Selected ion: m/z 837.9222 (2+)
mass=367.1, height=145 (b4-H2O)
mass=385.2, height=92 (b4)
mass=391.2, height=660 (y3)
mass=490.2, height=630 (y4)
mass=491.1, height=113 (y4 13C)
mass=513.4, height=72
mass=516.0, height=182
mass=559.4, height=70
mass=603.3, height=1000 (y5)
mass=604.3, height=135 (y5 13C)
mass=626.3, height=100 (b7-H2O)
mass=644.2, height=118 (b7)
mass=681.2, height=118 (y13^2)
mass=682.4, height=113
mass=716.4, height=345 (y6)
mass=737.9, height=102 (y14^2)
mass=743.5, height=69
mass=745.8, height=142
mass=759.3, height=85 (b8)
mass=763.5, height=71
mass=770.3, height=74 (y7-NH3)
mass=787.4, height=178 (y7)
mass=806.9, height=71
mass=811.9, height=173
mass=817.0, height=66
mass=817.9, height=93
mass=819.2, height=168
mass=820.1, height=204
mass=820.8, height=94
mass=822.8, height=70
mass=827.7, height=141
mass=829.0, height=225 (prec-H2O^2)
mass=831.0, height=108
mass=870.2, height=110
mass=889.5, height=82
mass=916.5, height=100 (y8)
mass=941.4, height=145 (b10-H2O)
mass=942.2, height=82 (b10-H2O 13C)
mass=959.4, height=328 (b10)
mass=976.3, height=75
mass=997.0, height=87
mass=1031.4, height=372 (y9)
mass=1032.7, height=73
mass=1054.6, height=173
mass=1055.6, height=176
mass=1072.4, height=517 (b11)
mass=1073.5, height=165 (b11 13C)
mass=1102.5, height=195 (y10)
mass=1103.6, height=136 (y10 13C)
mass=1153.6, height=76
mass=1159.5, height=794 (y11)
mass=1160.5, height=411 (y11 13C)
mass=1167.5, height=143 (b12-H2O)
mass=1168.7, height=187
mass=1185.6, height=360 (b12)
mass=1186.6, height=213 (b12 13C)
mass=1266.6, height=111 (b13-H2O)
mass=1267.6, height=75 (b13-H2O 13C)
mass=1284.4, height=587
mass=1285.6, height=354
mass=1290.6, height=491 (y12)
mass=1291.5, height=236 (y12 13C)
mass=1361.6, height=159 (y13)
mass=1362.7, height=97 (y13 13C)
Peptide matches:
  EALAMGADEAILVTDR (99%)
Calculated monoisotopic mass: 1673.8294 Da
Error: +0.2 ppm
Share of listed intensity explained: 70%
Bond coverage: 12 of 15
Measured neutral mass: 1673.830 Da

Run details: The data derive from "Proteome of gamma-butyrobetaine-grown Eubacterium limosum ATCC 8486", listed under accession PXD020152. The origin of the sample is Eubacterium limosum. Recorded for this sample: strain: ATCC 8486; genome: CP019962.1; material: cells; treatment: gamma-butyrobetaine as growth substrate; dose: 50 mM; medium: defined anaerobic low salt medium. The protein sample was treated with trypsin for digestion. Spectra were acquired on Orbitrap Fusion. Fragments were measured at unit resolution, so match them within 0.5 m/z.